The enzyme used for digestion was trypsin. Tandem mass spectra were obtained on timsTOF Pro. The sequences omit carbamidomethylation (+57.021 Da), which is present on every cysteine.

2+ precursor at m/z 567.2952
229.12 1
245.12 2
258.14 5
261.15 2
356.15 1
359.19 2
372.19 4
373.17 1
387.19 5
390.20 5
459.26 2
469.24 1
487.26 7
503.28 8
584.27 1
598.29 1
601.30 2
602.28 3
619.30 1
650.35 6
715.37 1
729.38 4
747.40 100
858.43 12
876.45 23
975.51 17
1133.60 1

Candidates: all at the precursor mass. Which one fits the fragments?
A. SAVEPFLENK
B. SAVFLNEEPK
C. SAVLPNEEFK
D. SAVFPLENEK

Pick A, SAVEPFLENK.

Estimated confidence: 99%
Assignments: 261.15 is y2, 390.20 is y3, 503.28 is y4, 650.35 is y5, 747.40 is y6, 876.45 is y7, 975.51 is y8, 258.14 is b3, 387.19 is b4, 372.19 is y3-H2O, 373.17 is y3-NH3, 858.43 is y7-H2O, 359.19 is a4, 229.12 is internal VE, 487.26 is internal EPFL, 601.30 is internal PFLEN